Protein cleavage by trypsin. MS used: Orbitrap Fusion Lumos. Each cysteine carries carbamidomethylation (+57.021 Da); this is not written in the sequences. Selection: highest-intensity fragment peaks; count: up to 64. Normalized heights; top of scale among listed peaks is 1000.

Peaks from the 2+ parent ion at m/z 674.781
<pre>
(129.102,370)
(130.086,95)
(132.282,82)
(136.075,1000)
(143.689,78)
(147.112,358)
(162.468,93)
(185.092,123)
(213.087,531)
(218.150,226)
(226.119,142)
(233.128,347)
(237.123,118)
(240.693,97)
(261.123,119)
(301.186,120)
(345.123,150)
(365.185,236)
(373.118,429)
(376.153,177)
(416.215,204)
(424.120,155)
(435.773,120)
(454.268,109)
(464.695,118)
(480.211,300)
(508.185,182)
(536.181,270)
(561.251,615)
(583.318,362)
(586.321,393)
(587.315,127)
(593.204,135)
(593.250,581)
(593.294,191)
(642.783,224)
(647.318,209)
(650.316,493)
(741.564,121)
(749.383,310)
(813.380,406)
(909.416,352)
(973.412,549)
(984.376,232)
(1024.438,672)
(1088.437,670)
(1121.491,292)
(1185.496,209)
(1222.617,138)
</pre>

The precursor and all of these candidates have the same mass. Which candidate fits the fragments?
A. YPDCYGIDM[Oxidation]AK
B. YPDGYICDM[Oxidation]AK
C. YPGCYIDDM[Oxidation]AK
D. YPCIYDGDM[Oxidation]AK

Answer: A
b and y ions matched: 15 for A, 11 for B, 9 for C and 9 for D.

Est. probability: 0.99
Peak identities:
129.102,y1-18
130.086,y1-17
136.075,Imm-Y
147.112,y1
185.092,internal PD-28
213.087,internal PD
218.150,y2
233.128,a2
261.123,b2
301.186,y3-64
365.185,y3
373.118,internal PDC
376.153,b3
416.215,y4-64
480.211,y4
508.185,a4
536.181,b4
561.251,y10-64^2
586.321,y6-64
593.204,internal PDCYG
593.250,y10^2
593.294,y5
642.783,prec-64^2
650.316,y6
749.383,y7-64
813.380,y7
909.416,y8-64
973.412,y8
984.376,b8
1024.438,y9-64
1088.437,y9
1121.491,y10-64
1185.496,y10